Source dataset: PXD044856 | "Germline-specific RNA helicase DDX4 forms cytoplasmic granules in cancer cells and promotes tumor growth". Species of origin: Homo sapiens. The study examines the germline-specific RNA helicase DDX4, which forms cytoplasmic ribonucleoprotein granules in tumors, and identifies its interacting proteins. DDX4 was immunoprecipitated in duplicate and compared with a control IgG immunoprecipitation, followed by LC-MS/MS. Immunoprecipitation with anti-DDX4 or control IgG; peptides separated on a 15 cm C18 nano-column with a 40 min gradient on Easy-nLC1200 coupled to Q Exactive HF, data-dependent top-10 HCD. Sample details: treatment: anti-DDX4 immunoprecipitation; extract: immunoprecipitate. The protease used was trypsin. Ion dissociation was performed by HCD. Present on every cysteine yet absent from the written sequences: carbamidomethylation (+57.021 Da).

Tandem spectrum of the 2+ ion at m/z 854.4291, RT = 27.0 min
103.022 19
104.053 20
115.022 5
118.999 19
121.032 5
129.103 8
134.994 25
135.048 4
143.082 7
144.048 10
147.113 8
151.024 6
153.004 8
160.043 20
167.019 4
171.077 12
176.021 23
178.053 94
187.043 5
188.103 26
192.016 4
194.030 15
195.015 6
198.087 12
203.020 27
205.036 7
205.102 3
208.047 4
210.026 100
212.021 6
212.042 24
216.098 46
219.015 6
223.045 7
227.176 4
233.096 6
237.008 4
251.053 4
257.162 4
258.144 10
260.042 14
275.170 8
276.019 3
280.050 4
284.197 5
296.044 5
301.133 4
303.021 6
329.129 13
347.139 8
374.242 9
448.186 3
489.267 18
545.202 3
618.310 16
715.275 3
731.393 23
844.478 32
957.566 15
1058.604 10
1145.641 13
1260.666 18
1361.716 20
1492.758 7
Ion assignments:
104.053: M immonium
129.103: y1-H2O
147.113: y1
188.103: a2
198.087: b2-H2O
216.098: b2
257.162: y2-H2O
258.144: y2-NH3
275.170: y2
329.129: b3-H2O
347.139: b3
374.242: y3
448.186: b4
489.267: y4
545.202: b5-H2O
618.310: y5
731.393: y6
844.478: y7
957.566: y8
1058.604: y9
1145.641: y10
1260.666: y11
1361.716: y12
1492.758: y13
ID: NTMTDSTILLEDVQK
ID confidence: 0.99
Elemental formula: C71H122N18O28S | Intensity explained: 40% | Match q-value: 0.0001 | Protein match: Unconventional myosin-Va (MYO5A, Q9Y4I1) | Protein positions: 1287-1301 | Organism: Homo sapiens